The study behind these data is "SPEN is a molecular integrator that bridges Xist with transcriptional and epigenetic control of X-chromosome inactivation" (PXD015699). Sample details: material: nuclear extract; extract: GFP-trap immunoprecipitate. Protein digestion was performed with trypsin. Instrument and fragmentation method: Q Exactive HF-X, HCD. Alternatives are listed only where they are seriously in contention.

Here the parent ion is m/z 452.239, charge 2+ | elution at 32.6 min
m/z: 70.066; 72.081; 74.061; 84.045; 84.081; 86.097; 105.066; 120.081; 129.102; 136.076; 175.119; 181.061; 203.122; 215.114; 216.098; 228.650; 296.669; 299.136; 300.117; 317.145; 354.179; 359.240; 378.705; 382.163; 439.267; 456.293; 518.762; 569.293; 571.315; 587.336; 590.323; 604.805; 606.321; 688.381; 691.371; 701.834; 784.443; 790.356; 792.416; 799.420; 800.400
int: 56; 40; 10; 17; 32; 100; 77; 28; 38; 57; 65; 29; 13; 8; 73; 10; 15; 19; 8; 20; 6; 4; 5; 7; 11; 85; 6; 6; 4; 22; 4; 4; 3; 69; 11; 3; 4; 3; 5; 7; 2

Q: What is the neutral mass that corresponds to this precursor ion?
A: Neutral mass: 902.463 Da; formula: (m/z − 1.00728) × 2.

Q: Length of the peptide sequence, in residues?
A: Its length is 8 residues.

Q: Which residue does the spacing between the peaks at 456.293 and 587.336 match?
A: They sit 131.043 apart, and that matches methionine (M) (residue mass 131.040).

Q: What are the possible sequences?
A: SQTMPALR [firm, 99%]

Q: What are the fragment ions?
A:
mz,ion
70.066,imm(P)
74.061,imm(T)
84.045,imm(Q-NH3)
86.097,imm(L/I)
175.119,y1
216.098,b2
228.650,y4 2+
299.136,b3-H2O
300.117,b3-NH3
317.145,b3
359.240,y3
439.267,y4-NH3
456.293,y4
587.336,y5
688.381,y6
799.420,y7-NH3

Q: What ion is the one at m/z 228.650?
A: That peak, m/z 228.650, is y4 2+: the last 4 residues (PALR), charge 2+.